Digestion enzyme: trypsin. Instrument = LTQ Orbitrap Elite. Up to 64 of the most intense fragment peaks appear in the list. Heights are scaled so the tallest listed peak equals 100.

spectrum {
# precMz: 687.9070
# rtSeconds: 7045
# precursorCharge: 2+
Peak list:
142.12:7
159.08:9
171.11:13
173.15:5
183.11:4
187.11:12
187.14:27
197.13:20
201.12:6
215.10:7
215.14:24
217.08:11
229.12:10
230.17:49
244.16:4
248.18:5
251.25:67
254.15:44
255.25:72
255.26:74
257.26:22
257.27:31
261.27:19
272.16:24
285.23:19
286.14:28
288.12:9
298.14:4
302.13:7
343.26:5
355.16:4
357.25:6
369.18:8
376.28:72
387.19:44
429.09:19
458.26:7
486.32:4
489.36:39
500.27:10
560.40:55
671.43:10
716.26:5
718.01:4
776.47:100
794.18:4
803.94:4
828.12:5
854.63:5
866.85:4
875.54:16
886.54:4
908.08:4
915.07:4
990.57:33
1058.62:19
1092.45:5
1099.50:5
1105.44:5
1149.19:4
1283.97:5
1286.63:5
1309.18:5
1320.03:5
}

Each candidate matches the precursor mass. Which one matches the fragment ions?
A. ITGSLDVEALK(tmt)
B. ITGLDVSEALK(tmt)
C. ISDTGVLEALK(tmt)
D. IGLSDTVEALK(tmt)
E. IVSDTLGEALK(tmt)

Answer B: ITGLDVSEALK(tmt). Matched b and y ions per candidate: 5 for A, 9 for B, 4 for C, 4 for D and 3 for E.

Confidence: 0.99
Assignments: y1 +K(tmt) 376.28 | y2 +L 489.36 | y3 +A 560.40 | y5 +SE 776.47 | y6 +V 875.54 | y7 +D 990.57 | b2 +IT 215.14 | b3 +G 272.16 | b5 +LD 500.27 | y4-H2O 671.43 | b2-H2O 197.13 | b3-H2O 254.15 | a2 187.14 | a3 244.16 | internal TG 159.08 | internal GL 171.11 | internal VS 187.11 | internal LD-CO 201.12 | internal DV 215.10 | internal SE 217.08 | internal LD 229.12 | internal GLD 286.14 | internal SEA 288.12 | internal DVS 302.13 | internal TGLD 387.19 | whole tag 230.17